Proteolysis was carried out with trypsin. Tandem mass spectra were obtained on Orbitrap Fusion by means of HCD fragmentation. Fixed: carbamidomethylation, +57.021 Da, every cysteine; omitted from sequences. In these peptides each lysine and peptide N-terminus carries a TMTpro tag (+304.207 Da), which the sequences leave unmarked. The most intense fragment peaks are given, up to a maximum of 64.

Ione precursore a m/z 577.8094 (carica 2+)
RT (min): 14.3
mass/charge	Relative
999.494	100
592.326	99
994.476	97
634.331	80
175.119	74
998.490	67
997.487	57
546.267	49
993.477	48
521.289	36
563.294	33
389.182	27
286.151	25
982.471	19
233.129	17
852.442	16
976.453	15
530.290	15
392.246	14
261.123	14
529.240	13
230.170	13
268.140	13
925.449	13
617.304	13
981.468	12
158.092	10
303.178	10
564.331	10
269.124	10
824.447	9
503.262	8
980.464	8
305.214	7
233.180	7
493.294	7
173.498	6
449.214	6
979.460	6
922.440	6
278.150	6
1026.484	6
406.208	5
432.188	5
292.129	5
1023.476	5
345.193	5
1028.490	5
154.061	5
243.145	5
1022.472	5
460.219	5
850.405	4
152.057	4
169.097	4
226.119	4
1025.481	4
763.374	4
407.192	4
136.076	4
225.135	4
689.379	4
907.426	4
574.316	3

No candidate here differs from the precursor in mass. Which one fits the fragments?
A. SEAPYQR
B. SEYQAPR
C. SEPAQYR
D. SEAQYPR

SEAPYQR, labeled A. The matched b and y ions number 10 for A, 5 for B, 6 for C and 7 for D.

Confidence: confident, 99%
Peak annotations: immonium Y at 136.076, y(1)-NH3 at 158.092, int(AP) at 169.097, y(1) at 175.119, int(PY-CO) at 233.129, int(PY) at 261.123, y(2)-NH3 at 286.151, int(YQ) at 292.129, y(2) at 303.178, cleaved tag at 305.214, int(PYQ) at 389.182, b(1) at 392.246, y(3)-NH3 at 449.214, int(APYQ) at 460.219, a(2) at 493.294, b(2) at 521.289, y(4)-NH3 at 546.267, y(4) at 563.294, a(3) at 564.331, b(3)-H2O at 574.316, b(3) at 592.326, y(5)-NH3 at 617.304, y(5) at 634.331, b(4) at 689.379, y(6) at 763.374, a(5) at 824.447, b(5) at 852.442